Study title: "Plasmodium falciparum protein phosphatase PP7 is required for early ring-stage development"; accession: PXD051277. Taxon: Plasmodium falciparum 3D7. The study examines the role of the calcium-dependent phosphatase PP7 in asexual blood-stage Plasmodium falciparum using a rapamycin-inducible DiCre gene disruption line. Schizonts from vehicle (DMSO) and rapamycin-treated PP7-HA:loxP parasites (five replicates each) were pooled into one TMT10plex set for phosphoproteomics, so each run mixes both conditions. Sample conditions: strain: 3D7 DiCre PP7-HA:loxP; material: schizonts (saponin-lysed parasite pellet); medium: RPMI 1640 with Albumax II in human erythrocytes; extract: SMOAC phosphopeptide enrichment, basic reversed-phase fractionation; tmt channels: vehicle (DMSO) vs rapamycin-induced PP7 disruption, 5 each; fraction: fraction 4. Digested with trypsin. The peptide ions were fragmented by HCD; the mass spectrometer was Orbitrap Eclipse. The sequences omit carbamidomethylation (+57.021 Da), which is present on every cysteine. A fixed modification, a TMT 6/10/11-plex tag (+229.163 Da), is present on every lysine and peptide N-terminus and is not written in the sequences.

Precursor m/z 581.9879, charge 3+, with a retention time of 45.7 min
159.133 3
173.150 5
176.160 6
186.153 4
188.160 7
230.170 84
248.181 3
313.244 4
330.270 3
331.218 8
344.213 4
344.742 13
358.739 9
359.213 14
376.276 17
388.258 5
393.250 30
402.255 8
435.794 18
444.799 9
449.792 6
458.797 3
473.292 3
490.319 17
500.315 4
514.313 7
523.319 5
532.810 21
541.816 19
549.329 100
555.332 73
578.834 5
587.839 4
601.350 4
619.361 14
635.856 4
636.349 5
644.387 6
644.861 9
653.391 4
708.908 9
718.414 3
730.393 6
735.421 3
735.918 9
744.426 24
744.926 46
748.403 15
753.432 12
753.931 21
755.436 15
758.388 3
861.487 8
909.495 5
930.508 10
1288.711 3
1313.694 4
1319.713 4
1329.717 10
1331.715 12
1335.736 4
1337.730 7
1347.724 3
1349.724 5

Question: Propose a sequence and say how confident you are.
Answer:
* EKS[Phospho]IEENK | 99%

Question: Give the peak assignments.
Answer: 230.170 = whole tag, 331.218 = a1, 358.739 = b2²⁺, 359.213 = b1, 376.276 = y1, 393.250 = b3-H3PO4²⁺, 449.792 = b4-H3PO4²⁺, 473.292 = y2-NH3, 490.319 = y2, 514.313 = b5-H3PO4²⁺, 549.329 = parent-H3PO4³⁺, 578.834 = b6-H3PO4²⁺, 601.350 = y3-H2O, 619.361 = y3, 635.856 = b7-H3PO4²⁺, 644.387 = y7-H3PO4²⁺, 730.393 = y4-H2O, 748.403 = y4, 861.487 = y5, 930.508 = y6-H3PO4

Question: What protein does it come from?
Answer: Alanine--tRNA ligase (PF3D7_1367700, Q8ID31), residues 925 to 932.

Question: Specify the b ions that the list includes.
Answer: b1 and b2.

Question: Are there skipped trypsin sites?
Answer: 1, after K2.

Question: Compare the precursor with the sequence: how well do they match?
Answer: By calculation the m/z is 581.9881, which means an error of -0.3 ppm.